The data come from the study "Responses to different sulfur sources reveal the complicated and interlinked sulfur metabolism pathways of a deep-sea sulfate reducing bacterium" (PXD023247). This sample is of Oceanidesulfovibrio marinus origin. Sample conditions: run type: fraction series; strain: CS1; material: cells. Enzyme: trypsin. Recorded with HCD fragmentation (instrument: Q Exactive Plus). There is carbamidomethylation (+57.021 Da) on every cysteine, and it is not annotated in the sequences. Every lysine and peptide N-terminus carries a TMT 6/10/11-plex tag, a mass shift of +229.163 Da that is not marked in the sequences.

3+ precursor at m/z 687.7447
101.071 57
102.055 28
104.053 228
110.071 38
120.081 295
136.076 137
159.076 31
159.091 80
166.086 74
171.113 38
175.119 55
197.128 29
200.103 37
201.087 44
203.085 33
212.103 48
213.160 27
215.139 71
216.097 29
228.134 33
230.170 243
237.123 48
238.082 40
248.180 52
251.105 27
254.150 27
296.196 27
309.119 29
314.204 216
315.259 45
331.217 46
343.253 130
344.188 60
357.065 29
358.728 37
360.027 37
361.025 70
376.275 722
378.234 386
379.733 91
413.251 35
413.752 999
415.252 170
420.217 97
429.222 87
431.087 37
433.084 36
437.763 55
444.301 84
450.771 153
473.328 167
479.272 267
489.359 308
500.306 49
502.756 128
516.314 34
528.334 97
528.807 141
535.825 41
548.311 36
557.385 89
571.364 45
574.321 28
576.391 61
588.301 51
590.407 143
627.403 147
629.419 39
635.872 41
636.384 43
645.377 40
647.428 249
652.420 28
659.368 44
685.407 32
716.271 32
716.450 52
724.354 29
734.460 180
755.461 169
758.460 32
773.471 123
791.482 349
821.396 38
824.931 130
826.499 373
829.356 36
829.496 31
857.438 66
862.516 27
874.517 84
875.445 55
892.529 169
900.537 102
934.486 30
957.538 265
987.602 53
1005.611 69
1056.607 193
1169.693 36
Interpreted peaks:
376.275	y1
489.359	y2
590.407	y3
647.428	y4
734.460	y5
791.482	y6
892.529	y7
1005.611	y8
415.252	b2
528.334	b3
627.403	b4
755.461	b5
826.499	b6
957.538	b7
1056.607	b8
1169.693	b9
629.419	y4-H2O
716.450	y5-H2O
358.728	y5-H2O 2+
773.471	y6-H2O
874.517	y7-H2O
437.763	y7-H2O 2+
987.602	y8-H2O
159.076	internal TG
197.128	internal LT-H2O
200.103	internal QA
203.085	internal AM
213.160	internal LV
215.139	internal LT
228.134	internal VQ
296.196	internal VLT-H2O
314.204	internal VLT
101.071	imm. Q
104.053	imm. M
230.170	tag ion
Match: GQLVQAMVLTGSGTIK
Est. probability: 99%
Formula: C85[13C]8H163N21[15N]2O26S
Calculated monoisotopic mass: 2060.2069 Da
Precursor error: +2.6 ppm
Explained intensity: 48%
Protein match: Alpha-hydroxy-acid oxidizing protein (DQK91_06525, A0A6P1ZI89)
Location: 315-330
Organism: Oceanidesulfovibrio marinus